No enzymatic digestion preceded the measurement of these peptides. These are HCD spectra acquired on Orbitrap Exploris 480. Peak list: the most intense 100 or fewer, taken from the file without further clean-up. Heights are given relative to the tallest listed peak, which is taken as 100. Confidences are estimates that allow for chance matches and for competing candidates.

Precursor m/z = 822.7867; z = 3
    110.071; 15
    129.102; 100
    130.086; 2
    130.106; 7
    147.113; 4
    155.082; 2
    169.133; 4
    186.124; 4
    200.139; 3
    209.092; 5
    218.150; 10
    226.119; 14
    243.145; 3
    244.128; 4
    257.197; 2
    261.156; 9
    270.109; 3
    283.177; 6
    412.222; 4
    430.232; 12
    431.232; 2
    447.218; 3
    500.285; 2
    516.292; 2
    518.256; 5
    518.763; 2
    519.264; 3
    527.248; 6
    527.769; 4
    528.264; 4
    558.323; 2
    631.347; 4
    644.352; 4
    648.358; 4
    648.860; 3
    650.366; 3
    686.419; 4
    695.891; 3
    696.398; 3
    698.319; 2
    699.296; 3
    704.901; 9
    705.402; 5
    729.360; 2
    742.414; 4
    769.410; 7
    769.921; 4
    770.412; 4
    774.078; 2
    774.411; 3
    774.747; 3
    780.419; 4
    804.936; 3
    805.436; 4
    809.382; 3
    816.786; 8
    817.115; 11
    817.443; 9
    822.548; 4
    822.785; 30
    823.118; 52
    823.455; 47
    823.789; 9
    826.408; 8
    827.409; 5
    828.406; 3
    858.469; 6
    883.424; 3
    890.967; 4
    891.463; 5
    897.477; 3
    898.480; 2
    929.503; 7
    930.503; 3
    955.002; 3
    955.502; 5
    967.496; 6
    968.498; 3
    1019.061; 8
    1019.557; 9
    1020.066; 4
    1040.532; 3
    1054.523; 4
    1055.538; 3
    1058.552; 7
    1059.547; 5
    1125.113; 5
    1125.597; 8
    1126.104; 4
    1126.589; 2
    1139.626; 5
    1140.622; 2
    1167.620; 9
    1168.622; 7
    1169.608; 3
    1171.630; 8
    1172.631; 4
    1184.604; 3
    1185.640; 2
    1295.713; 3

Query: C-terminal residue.
Residue: lysine (K).

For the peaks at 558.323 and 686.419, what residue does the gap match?
Gap 128.096: lysine (K), residue mass 128.095.

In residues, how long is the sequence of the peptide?
22 residues.

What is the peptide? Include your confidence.
PVYRQPPESLKLEAGDKKPDAK (very strong, 99%)

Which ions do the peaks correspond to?
y1 +K = 147.113; y2 +A = 218.150; y4 +PD = 430.232; y5 +K = 558.323; y6 +K = 686.419; y8 +GD = 858.469; y9 +A = 929.503; y10 +E = 1058.552; y11 +L = 1171.630; y12 2+ +K = 650.366; b4 = 516.292; b5 +Q = 644.352; b8 +PPE = 967.496; b9 +S = 1054.523; b9 2+ = 527.769; b10 +L = 1167.620; b11 +K = 1295.713; b11 2+ = 648.358; b12 2+ +L = 704.901; b14 2+ +EA = 804.936; b16 2+ +GD = 890.967; b17 2+ +K = 955.002; b18 2+ +K = 1019.061; b20 2+ +PD = 1125.113; y1-H2O = 129.102; y1-NH3 = 130.086; y2-H2O = 200.139; y4-H2O = 412.222; y10-H2O = 1040.532; b12-H2O 2+ = 695.891; a2 = 169.133; a10 = 1139.626; parent-H2O 3+ = 816.786; parent 3+ = 822.785; y1-H2O 13C = 130.106; y4 13C = 431.232; b11 2+ 13C = 648.860; b12-H2O 2+ 13C = 696.398; b12 2+ 13C = 705.402; b14 2+ 13C = 805.436; parent-H2O 3+ 13C = 817.115; parent-H2O 3+ 13C2 = 817.443; parent 3+ 13C = 823.118; parent 3+ 13C2 = 823.455; parent 3+ 13C3 = 823.789; b16 2+ 13C = 891.463; y9 13C = 930.503; b17 2+ 13C = 955.502; b8 13C = 968.498; b18 2+ 13C = 1019.557; b18 2+ 13C2 = 1020.066; y10 13C = 1059.547; a10 13C = 1140.622; b10 13C = 1168.622; y11 13C = 1172.631

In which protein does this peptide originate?
NADH dehydrogenase [ubiquinone] iron-sulfur protein 3, mitochondrial (NDUFS3, O75489), residues 243 to 264.

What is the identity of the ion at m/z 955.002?
mz=955.002; ion=b17 2+; description=the first 17 residues (PVYRQPPESLKLEAGDK), charge 2+

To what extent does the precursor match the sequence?
The calculated m/z equals 822.7832; accordingly, the error equals +4.2 ppm.